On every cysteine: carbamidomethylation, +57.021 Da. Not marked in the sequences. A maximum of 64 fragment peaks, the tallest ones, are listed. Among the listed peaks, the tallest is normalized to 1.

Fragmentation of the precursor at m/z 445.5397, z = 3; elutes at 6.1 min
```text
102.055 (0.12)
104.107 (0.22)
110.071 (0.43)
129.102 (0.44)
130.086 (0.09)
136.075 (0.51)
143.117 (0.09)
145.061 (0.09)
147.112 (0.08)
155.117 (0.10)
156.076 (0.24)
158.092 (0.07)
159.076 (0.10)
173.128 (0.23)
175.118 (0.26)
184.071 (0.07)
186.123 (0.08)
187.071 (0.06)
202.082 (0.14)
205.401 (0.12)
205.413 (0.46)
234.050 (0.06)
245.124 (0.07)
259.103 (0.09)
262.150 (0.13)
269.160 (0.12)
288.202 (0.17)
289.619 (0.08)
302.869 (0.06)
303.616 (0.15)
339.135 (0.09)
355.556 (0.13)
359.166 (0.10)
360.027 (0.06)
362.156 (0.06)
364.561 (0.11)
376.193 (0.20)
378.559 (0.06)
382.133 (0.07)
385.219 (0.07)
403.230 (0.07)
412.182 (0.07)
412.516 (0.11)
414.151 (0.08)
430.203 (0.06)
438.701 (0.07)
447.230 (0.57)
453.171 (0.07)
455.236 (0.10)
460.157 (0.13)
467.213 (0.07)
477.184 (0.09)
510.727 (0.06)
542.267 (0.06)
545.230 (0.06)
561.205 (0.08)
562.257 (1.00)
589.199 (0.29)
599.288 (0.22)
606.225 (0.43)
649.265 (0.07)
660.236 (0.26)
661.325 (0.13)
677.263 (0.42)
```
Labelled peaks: 156.076 y1 +H, 455.236 y5, 542.267 y6 +S, 599.288 y7 +G, 438.701 y10^2 +GGY, 467.213 y11^2 +G, 510.727 y12^2 +S, 202.082 b3 +GGS, 184.071 b3-H2O, 110.071 imm H, 136.075 imm Y
Proposed sequence: GGSISGGGYGSGGGKH - 0.95
Mods: none; Chemical formula: C54H83N19O21; Monoisotopic mass: 1333.6011 Da; Precursor error: -2.9 ppm; Intensity explained: 19%; From protein: Keratin, type II cytoskeletal 2 epidermal (KRT2, P35908); Position in protein: 581-596; Precursor neutral mass: 1333.597 Da

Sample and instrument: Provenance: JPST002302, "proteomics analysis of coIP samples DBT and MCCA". The material is from Mus musculus. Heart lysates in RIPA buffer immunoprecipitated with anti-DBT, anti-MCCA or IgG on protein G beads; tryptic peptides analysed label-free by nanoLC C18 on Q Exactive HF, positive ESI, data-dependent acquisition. Recorded for this sample: genotype: wild type; treatment: anti-MCCA antibody pull-down. Proteolysis was carried out with trypsin. Fragmentation = HCD.